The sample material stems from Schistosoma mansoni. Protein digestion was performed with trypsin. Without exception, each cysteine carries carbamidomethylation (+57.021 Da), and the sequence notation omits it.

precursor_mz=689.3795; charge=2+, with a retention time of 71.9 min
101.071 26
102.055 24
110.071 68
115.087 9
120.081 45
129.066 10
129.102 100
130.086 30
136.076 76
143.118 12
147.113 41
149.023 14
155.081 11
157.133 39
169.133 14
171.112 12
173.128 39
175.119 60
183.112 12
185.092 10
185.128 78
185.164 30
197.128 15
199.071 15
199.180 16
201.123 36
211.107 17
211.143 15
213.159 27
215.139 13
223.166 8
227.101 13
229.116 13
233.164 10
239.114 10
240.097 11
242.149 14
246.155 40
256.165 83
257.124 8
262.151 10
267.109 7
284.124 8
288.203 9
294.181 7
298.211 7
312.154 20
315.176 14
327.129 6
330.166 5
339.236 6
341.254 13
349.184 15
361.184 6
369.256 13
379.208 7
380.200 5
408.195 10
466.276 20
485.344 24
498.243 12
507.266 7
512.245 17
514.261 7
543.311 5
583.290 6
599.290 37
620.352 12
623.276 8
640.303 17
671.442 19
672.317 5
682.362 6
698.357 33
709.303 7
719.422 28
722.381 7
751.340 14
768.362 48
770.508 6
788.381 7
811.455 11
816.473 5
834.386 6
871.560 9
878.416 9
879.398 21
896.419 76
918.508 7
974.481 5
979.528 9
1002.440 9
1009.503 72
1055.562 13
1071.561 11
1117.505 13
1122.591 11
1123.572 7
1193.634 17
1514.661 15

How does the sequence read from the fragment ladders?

Precursor m/z = 689.3795, charge = 2+, neutral mass = 1376.744 Da.

y series, C-terminal end first, starting from the mass of water plus a proton (19.018):
y1 175.119: +156.101 = R
y2 262.151: +87.032 = S
y3 349.184: +87.033 = S
y4 512.245: +163.061 = Y
y5 640.303: +128.058 = Q
y6 768.362: +128.059 = Q
y7 896.419: +128.057 = Q
y8 1009.503: +113.084 = L/I
y9 1122.591: +113.088 = L/I
y10 1193.634: +71.043 = A
The whole peptide (MH+) lies 184.12 above the last y ion, matching a gap (could be A + L/I, in either order)

Starting from a proton (1.007), the b series reads from the N-terminus:
b2 185.128: +184.121 = a gap (could be A + L/I, in either order)
b3 256.165: +71.037 = A

Result: [184.121 Da]ALLQQQYSSR, incomplete where a mass is shown. Each L may be isoleucine.

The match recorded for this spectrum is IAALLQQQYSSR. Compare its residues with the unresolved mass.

The gap of 184.121 is IA, calculated 184.121.
Peptide mass: 1376.741 Da (calculated).

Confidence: 0.99
Peak labels: 101.071 = Imm-Q | 136.076 = Imm-Y | 157.133 = a2 | 175.119 = y1 | 185.128 = b2 | 256.165 = b3 | 262.151 = y2 | 298.211 = int ALL | 349.184 = y3 | 512.245 = y4 | 623.276 = y5-NH3 | 640.303 = y5 | 751.340 = y6-NH3 | 768.362 = y6 | 878.416 = y7-H2O | 879.398 = y7-NH3 | 896.419 = y7 | 1009.503 = y8 | 1122.591 = y9 | 1193.634 = y10